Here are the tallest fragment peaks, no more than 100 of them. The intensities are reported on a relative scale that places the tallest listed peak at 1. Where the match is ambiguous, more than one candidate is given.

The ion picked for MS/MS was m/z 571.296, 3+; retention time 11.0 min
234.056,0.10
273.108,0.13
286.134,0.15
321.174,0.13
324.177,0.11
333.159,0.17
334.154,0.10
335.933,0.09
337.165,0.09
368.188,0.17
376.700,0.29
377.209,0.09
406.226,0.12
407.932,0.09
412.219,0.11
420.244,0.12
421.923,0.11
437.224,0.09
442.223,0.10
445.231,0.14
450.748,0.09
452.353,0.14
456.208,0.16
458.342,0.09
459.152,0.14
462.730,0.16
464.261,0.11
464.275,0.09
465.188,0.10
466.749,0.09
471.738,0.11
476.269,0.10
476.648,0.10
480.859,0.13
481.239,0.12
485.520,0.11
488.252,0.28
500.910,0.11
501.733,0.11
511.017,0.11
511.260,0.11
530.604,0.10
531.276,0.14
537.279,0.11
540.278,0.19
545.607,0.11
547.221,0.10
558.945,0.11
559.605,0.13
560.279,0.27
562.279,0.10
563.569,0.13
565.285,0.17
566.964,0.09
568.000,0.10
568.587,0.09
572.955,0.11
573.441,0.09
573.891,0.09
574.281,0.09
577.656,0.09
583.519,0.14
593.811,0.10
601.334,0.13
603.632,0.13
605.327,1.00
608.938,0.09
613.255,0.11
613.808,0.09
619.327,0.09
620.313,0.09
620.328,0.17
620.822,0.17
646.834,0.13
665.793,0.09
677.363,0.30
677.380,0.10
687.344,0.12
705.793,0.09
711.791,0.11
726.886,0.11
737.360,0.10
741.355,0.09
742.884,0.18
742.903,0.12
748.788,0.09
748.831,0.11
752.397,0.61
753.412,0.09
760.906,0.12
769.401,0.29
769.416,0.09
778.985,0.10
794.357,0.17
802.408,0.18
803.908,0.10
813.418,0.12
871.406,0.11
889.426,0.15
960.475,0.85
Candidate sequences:
  SSGQLKSGGSAFGQVKSS	high
Modified residues: none; Theoretical neutral mass: 1710.8537 Da; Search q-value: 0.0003; Measured neutral mass: 1710.866 Da
Peak identities: {"321.174": "y3", "368.188": "y7-17^2", "376.700": "y7^2", "412.219": "y8^2", "420.244": "y4", "445.231": "b10^2", "456.208": "b5-17", "471.738": "b11-18^2", "531.276": "y5-17", "565.285": "p-18^3", "574.281": "b13-17^2", "601.334": "b6", "605.327": "y6", "620.313": "y13^2", "687.344": "b15-18^2", "752.397": "y7", "769.401": "y16^2", "802.408": "b9", "803.908": "b17^2", "889.426": "b10", "960.475": "b11"}

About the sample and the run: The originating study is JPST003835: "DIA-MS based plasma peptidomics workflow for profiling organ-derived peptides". Sampled organism(s): Mus musculus. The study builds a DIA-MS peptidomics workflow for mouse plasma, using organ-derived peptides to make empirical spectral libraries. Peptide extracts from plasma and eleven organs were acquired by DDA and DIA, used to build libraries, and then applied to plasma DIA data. Recorded for this sample: material: muscle; extract: endogenous peptide extract. Peptides analyzed as is, no protease digest. The instrument used was timsTOF HT.